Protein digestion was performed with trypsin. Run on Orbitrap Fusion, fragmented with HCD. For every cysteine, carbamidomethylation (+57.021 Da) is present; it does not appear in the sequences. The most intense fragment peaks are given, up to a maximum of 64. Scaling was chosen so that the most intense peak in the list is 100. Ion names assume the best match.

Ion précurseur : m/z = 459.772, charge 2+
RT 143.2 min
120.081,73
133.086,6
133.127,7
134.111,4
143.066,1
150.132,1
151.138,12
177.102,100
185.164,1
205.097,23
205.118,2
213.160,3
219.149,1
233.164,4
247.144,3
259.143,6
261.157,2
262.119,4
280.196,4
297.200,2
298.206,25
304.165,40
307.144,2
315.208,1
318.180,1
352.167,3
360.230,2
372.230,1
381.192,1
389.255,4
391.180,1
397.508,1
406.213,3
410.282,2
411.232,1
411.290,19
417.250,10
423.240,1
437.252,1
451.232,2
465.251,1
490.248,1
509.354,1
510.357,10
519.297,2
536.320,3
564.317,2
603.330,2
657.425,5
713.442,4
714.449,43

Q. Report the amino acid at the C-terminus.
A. Lysine (K)

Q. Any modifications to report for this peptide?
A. Yes (a SILAC label on K8).

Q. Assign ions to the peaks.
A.
151.138 → y1 +K[Label:2H(4)]
298.206 → y2 +F
411.290 → y3 +L
510.357 → y4 +V
657.425 → y5 +F
714.449 → y6 +G
205.097 → b2 +GF
262.119 → b3 +G
133.127 → y1-H2O
134.111 → y1-NH3
280.196 → y2-H2O
391.180 → b4-H2O
490.248 → b5-H2O
603.330 → b6-H2O
177.102 → a2
185.164 → internal VL-CO
213.160 → internal VL
219.149 → internal FV-CO
247.144 → internal FV
304.165 → internal GFV
352.167 → internal FGF
360.230 → internal FVL
417.250 → internal GFVL
451.232 → internal FGFV
120.081 → imm F

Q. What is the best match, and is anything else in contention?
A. GFGFVLFK[Label:2H(4)] (firm)